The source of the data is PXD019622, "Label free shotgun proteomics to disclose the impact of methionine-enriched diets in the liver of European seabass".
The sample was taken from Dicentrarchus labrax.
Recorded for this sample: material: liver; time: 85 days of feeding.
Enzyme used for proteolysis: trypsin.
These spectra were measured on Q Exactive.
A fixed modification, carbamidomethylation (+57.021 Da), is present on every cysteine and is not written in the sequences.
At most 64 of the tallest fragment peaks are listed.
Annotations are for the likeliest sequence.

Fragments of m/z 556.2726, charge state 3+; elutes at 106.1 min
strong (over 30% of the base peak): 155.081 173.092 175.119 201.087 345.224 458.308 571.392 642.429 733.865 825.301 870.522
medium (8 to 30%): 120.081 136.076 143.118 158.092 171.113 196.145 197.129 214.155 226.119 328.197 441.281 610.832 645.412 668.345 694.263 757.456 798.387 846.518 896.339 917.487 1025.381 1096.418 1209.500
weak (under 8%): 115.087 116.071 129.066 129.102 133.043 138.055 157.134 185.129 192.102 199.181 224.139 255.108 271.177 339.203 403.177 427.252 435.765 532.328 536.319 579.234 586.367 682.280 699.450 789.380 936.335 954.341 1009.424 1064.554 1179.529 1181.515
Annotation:
175.119: y1 +R
345.224: y3 +GI
458.308: y4 +L
571.392: y5 +L
642.429: y6 +A
757.456: y7 +D
917.487: y8 +C
1064.554: y9 +F
610.832: y10++ +R
668.345: y11++ +D
733.865: y12++ +M
798.387: y13++ +E
201.087: b2 +AE
1025.381: b8
1096.418: b9 +A
1209.500: b10 +L
158.092: y1-NH3
271.177: y2-NH3
328.197: y3-NH3
441.281: y4-NH3
789.380: y13-H2O++
173.092: a2
1181.515: a10
143.118: int LG-CO
157.134: int AL-CO
171.113: int LG
185.129: int AL
403.177: int MDR
579.234: int DRFC
120.081: imm. F
133.043: imm. C(cam)
Peptide: AEMDRFCDALLGIR
Match confidence: confident
Elemental formula: C70H115N21O22S2
Theoretical neutral mass: 1665.7967 Da
Share of listed intensity explained: 72%
Bond coverage: 12 of 13
Protein match: Glycine cleavage system P protein (gldc, A0A8C4I757)
Observed mass: 1665.796 Da